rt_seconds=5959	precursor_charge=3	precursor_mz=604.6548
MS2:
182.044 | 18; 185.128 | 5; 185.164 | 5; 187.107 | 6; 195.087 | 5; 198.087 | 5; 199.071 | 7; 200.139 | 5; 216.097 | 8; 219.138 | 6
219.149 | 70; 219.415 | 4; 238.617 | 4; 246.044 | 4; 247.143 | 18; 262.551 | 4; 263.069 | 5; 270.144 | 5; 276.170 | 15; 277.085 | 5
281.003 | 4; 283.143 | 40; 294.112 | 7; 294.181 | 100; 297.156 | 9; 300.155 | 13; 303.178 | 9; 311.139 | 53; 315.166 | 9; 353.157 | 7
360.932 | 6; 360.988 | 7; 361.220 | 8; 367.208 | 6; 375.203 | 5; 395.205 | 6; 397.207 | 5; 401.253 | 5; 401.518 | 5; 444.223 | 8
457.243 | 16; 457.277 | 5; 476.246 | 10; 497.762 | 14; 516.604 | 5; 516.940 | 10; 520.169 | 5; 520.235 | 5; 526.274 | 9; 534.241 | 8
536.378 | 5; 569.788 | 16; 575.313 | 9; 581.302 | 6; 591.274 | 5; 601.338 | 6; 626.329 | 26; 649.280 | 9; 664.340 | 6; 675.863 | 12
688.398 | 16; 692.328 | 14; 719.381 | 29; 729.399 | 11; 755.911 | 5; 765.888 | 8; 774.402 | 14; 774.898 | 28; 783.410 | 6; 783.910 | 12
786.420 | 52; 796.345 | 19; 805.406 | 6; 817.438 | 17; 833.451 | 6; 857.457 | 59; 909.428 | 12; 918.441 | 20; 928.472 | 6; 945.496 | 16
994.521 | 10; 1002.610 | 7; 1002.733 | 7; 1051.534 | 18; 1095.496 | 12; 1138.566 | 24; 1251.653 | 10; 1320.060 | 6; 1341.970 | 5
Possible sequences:
- FVQSVLSGHAGGANALAGR	0.99
Molecular formula: C78H126N26O24 | Calculated monoisotopic mass: 1810.9438 Da | Explained intensity: 42% | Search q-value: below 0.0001 | Observed mass: 1810.943 Da
Assignments: 219.149 = a2, 857.457 = y10, 786.420 = y9, 719.381 = y16++, 774.898 = y17-NH3++, 626.329 = y14++, 1138.566 = y13, 247.143 = b2, 1051.534 = y12, 569.788 = y13++, 497.762 = y11++, 774.402 = y17-H2O++, 675.863 = y15++, 729.399 = y8, 994.521 = y11, 1251.653 = y14, 526.274 = y12++, 315.166 = int. VQS, 303.178 = y3, 297.156 = int. VQS-H2O, 444.223 = b4-H2O, 353.157 = int. SGHA, 395.205 = int. LSGH, 783.410 = y17++, 601.338 = y6, 375.203 = b3

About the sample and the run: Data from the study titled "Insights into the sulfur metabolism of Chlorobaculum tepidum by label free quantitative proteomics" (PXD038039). The specimen is from Chlorobaculum tepidum TLS. Sample conditions: material: whole cell lysate; time: 40 hours post incubation. Digestion protease: trypsin. Precursor fragmentation: HCD.